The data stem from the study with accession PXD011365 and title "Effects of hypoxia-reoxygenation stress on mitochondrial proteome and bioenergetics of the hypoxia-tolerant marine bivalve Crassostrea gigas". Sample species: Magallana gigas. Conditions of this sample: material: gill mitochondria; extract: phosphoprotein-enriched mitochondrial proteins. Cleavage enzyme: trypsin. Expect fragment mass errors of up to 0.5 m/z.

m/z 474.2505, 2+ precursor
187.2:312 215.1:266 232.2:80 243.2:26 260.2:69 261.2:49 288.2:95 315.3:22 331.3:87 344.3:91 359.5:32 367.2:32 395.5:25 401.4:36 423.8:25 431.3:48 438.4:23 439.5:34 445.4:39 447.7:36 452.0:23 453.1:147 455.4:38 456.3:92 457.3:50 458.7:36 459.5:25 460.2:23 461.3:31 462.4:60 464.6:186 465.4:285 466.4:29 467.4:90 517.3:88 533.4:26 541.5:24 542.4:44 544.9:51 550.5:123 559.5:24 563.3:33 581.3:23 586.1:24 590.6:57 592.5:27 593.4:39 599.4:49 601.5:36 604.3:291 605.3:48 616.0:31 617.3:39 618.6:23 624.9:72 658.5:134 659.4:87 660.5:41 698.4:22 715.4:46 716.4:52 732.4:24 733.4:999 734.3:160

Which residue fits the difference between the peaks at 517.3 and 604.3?
A residue mass of 87.0, that of serine (S), matches the observed gap of 87.0.

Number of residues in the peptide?
It has 8 residues.

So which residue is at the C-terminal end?
That is arginine (R).

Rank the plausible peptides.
{"TLESWVGR": "99%"}

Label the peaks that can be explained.
232.2 y2 +GR; 331.3 y3 +V; 517.3 y4 +W; 604.3 y5 +S; 733.4 y6 +E; 215.1 b2 +TL; 344.3 b3 +E; 431.3 b4 +S; 617.3 b5 +W; 715.4 y6-H2O; 599.4 b5-H2O; 698.4 b6-H2O; 187.2 a2; 465.4 precursor-H2O^2+; 605.3 y5 isotope; 734.3 y6 isotope